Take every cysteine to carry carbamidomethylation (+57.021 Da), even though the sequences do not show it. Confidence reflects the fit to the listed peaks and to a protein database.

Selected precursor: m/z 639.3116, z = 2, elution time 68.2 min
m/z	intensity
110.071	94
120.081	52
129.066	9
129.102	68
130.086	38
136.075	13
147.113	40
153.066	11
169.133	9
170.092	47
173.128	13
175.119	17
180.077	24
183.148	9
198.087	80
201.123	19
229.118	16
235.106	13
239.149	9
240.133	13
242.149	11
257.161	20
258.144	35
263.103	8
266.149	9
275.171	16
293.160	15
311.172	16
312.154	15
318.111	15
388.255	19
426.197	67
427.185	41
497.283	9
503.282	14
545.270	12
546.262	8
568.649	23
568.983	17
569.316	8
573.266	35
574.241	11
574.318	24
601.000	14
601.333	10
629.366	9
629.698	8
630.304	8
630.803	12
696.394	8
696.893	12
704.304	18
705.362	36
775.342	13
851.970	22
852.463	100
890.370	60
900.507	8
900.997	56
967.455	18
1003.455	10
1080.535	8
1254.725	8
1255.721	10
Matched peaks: 147.113 is y1 +K | 275.171 is y2 +Q | 388.255 is y3 +L | 503.282 is y4 +D | 574.318 is y5 +A | 705.362 is y6 +M | 967.455 is y8 +DF | 1080.535 is y9 +I | 198.087 is b2 +QS(-18.01) | 311.172 is b3 +I | 426.197 is b4 +D | 573.266 is b5 +F | 704.304 is b6 +M | 775.342 is b7 +A | 890.370 is b8 +D | 1003.455 is b9 +L | 129.102 is y1-18 | 130.086 is y1-17 | 257.161 is y2-18 | 258.144 is y2-17 | 180.077 is b2-18 | 293.160 is b3-18 | 170.092 is a2 | 545.270 is a5 | 630.304 is precursor-18^2 | 630.803 is precursor-17^2 | 201.123 is internal-ID-28 | 229.118 is internal-ID | 235.106 is internal-DF-28 | 242.149 is internal-LQ | 263.103 is internal-DF | 318.111 is internal-MAD | 120.081 is imm F
Leading candidate: QS(-18.01)IDFMADLQK
Confidence: high, 90%
Calculated mass: 1276.6122 Da
Intensity explained: 60%
Protein: Bromodomain-containing protein 7 (BRD7, Q9NPI1)
Taxon: Homo sapiens
Observed mass: 1276.609 Da

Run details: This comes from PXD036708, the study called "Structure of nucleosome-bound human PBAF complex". The analysed material came from Homo sapiens. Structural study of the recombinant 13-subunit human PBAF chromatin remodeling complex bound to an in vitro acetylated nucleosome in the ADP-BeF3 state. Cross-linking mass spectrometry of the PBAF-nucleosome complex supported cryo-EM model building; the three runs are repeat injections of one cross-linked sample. The sample: strain: Expi293F; material: purified recombinant PBAF complex bound to acetylated nucleosome; treatment: DSS cross-linking with ADP-BeF3. The proteins had been digested by trypsin. These are HCD spectra acquired on Q Exactive.